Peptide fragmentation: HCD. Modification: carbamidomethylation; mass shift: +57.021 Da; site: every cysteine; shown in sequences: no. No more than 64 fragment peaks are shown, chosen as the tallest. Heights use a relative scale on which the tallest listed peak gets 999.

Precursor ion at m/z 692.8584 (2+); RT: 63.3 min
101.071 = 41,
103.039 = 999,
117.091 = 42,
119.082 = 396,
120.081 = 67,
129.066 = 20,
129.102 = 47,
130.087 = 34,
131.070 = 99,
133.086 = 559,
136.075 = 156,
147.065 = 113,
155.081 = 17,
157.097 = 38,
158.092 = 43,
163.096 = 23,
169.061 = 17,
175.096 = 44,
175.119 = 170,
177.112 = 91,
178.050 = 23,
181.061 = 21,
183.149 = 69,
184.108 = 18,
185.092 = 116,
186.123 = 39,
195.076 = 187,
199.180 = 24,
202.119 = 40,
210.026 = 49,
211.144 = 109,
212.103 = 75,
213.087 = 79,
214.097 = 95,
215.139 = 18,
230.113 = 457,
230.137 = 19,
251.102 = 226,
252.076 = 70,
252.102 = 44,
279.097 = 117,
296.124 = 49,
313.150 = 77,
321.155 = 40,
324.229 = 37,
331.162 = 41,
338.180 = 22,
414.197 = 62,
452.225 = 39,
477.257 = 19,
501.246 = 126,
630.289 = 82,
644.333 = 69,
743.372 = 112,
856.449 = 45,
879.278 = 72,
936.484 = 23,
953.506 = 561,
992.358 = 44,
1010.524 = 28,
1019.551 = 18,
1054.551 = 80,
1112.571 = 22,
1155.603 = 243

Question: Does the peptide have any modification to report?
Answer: None.

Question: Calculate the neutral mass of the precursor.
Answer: The neutral mass is 1383.702 Da, from (m/z − 1.00728) × 2.

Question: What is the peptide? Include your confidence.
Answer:
* TQTTPLIEYYR [99%]

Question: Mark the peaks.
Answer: 175.119 = y1; 338.180 = y2; 501.246 = y3; 630.289 = y4; 743.372 = y5; 856.449 = y6; 953.506 = y7; 477.257 = y7²⁺; 1054.551 = y8; 1155.603 = y9; 230.113 = b2; 331.162 = b3; 158.092 = y1-NH3; 321.155 = y2-NH3; 936.484 = y7-NH3; 212.103 = b2-H2O; 213.087 = b2-NH3; 313.150 = b3-H2O; 414.197 = b4-H2O; 202.119 = a2; 324.229 = int PLI; 101.071 = Imm-Q; 136.075 = Imm-Y

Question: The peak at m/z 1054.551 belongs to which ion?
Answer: Assignment for m/z 1054.551: y8, i.e. the last 8 residues (TPLIEYYR), charge 1+.

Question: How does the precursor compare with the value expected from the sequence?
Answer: theoretical_mz=692.8590; error=-0.9 ppm.

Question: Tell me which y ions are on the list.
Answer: y1, y2, y3, y4, y5, y6, y7, y8 and y9.